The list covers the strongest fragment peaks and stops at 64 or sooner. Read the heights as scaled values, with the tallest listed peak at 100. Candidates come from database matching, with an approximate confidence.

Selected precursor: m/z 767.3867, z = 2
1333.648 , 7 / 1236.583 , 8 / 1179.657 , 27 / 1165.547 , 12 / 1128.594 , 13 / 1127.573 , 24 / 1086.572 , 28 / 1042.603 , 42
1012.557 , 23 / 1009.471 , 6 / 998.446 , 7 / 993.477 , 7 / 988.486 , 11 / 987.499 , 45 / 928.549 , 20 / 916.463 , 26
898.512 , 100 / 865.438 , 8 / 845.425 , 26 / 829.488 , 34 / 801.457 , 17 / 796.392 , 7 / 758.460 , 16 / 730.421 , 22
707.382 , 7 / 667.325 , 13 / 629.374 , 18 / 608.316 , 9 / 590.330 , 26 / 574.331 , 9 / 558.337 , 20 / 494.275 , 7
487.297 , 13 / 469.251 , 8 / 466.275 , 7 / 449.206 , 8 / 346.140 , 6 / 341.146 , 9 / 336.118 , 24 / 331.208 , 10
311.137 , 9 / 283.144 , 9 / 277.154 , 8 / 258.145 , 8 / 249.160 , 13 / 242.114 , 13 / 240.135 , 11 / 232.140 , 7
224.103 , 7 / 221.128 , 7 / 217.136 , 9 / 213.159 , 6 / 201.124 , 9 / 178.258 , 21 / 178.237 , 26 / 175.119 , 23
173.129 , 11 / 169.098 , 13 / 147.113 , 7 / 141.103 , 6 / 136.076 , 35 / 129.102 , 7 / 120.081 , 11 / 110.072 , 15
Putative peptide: ASTFDNPATAAGVVGR
How sure: confident, 99%
PTMs: none | Backbone bonds with an ion: 11 of 15 | Stretches of unproven order: A1-F4, G12-V13
Identified fragments:
120.081: imm. F
175.119: y1
232.140: y2
242.114: b3-H2O
331.208: y3
487.297: y5
558.337: y6
629.374: y7
730.421: y8
801.457: y9
898.512: y10
1012.557: y11
1127.573: y12
Probable co-eluting peptide: DGYIVAAGNNVAGSAR/2 at m/z 767.88, with b3 336.118, b4 449.206, y9 845.425, y10 916.463, y11 987.499, y12 1086.572

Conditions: Sample origin: Moorella thermoacetica ATCC 39073. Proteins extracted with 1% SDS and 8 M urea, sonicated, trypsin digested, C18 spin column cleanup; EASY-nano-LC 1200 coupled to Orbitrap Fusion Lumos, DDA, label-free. The digestion used trypsin. Fragmentation by HCD; spectra measured on Orbitrap Fusion Lumos.